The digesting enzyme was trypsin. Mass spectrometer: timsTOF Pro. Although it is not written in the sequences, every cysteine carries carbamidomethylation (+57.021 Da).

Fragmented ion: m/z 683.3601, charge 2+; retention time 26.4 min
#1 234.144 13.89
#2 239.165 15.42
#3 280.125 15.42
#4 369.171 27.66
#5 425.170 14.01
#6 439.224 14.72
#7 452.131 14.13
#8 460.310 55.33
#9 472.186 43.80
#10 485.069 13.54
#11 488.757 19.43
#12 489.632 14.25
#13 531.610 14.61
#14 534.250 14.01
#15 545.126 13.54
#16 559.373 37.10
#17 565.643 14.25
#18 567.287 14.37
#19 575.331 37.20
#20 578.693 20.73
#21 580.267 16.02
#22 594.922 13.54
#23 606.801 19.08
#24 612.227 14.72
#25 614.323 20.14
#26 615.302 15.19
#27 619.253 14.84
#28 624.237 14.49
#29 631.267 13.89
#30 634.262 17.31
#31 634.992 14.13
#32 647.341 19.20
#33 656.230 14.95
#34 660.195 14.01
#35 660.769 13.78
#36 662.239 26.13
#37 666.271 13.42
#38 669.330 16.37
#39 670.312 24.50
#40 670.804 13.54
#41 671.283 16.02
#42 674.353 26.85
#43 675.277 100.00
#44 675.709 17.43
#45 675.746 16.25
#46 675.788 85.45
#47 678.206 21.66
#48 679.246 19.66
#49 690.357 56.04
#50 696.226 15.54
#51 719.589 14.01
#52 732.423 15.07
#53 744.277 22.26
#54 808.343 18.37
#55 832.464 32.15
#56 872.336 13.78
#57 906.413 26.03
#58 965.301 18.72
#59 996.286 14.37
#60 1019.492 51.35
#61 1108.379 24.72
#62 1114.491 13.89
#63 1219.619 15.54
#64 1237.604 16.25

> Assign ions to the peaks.
  234.144 y2 +SK
  460.310 y4 +LL
  559.373 y5 +V
  832.464 y8 +TGD
  1237.604 y11 +EEF
  534.250 b4
  906.413 b8
  1019.492 b9 +L
  1219.619 b11 +LS
  369.171 b3-18
  674.353 precursor-18^2

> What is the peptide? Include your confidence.
1) KEEFTGDVLLSK [confident]